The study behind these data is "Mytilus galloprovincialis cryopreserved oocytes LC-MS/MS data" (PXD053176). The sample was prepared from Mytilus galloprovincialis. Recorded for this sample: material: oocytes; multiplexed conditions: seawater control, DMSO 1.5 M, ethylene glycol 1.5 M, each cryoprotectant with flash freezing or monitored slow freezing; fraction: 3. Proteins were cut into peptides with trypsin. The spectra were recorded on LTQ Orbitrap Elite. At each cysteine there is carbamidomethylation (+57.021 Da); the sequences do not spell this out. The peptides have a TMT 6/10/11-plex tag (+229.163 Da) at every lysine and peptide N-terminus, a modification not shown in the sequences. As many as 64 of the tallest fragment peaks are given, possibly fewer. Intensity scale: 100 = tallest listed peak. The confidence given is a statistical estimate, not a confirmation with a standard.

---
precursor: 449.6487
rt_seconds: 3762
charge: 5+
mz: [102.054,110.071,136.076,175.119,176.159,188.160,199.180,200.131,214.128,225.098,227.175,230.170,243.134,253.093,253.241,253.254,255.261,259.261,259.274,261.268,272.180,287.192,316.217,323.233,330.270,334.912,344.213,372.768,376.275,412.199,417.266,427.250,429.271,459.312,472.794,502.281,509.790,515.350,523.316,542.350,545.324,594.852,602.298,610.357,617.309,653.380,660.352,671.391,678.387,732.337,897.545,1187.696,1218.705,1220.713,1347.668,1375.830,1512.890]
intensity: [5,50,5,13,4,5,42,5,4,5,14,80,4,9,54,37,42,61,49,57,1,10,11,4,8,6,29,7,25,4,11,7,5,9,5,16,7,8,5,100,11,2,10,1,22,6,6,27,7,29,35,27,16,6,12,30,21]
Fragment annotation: 376.275 [y1] | 323.233 [y3^2] | 334.912 [y4^3] | 1375.830 [y7] | 1512.890 [y8] | 287.192 [b1] | 344.213 [b2] | 502.281 [b4] | 617.309 [b5] | 732.337 [b6] | 515.350 [y2-NH3] | 427.250 [b3-H2O] | 316.217 [a2] | 417.266 [a3] | 102.054 [immonium E] | 110.071 [immonium H] | 230.170 [whole tag]
Peptide matches:
#1 GGTGDDHEEDKLRK, 0.99
Modifications: only the fixed ones
Calculated monoisotopic mass: 2243.2115 Da
Intensity explained: 33%